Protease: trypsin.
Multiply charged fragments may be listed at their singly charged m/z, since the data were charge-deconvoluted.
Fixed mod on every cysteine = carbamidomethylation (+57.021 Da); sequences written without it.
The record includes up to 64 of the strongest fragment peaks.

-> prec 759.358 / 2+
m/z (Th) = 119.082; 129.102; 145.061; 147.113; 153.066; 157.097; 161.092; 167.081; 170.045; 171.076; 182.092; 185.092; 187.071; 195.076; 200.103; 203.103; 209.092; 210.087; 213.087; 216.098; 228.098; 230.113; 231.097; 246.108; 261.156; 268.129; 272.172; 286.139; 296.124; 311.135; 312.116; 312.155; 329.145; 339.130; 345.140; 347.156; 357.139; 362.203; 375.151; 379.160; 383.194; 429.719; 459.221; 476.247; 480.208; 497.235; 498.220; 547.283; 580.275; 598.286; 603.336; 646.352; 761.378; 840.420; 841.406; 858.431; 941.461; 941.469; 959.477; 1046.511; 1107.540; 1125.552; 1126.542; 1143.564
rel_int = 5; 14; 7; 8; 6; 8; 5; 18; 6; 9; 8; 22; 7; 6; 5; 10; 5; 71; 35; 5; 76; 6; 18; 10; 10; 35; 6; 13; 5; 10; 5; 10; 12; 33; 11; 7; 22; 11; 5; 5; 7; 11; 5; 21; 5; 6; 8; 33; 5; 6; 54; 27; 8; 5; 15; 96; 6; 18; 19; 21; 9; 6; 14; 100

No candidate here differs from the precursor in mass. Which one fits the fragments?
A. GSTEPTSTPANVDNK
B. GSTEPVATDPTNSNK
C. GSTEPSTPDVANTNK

It's C: GSTEPSTPDVANTNK. Matched b and y ions per candidate: 9 for A, 7 for B and 15 for C.

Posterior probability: 99%
Fragment ions:
- 129.102: y1-18
- 145.061: b2
- 147.113: y1
- 157.097: PS-28 internal
- 167.081: PS-18 internal
- 185.092: PS internal
- 203.103: TE-28 internal
- 213.087: PD internal
- 216.098: NT internal
- 228.098: b3-18
- 231.097: TE internal
- 246.108: b3
- 261.156: y2
- 268.129: PST-18 internal
- 286.139: PST internal
- 312.155: PDV internal
- 347.156: a4
- 357.139: b4-18
- 362.203: y3
- 375.151: b4
- 383.194: PSTP internal
- 429.719: y8^2
- 459.221: y4-17
- 476.247: y4
- 497.235: PDVAN internal
- 498.220: PSTPD internal
- 547.283: y5
- 598.286: PDVANT internal
- 646.352: y6
- 761.378: y7
- 840.420: y8-18
- 841.406: y8-17
- 858.431: y8
- 941.469: y9-18
- 959.477: y9
- 1046.511: y10
- 1125.552: y11-18
- 1126.542: y11-17
- 1143.564: y11